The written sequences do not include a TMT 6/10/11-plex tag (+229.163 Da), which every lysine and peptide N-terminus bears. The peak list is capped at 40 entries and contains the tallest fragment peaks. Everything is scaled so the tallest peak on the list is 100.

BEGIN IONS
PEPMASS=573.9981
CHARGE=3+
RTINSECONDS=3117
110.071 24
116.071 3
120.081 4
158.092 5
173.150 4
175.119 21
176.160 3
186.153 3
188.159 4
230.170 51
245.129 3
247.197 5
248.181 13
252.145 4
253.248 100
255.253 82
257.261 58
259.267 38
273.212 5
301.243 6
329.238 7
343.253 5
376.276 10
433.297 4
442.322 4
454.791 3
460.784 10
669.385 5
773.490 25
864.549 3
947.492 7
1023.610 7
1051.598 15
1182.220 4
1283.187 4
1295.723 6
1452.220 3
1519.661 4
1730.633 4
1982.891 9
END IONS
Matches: {"AKDFMPFLHR": 0.99}
Modifications: only the fixed ones
Elemental formula: C75[13C]8H128N18[15N]2O17S
Mass error: +1.7 ppm
Explained intensity: 32%
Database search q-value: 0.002
Neutral mass: 1718.972 Da
Stretches of unproven order: A1-D3, P6-F7, L8-H9
Annotated peaks:
230.170: whole tag
773.490: b3
110.071: imm(H)
175.119: y1
1051.598: b5
460.784: b4^2
1023.610: a5
947.492: y7
1295.723: b7
158.092: y1-17
273.212: a1
669.385: y5
120.081: imm(F)

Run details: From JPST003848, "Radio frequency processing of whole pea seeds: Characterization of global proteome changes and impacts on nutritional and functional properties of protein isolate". The material is from Lathyrus oleraceus subsp. oleraceus. Sample details: material: seed protein isolate. The protein sample was treated with trypsin for digestion. Mass spectrometer used: Q Exactive.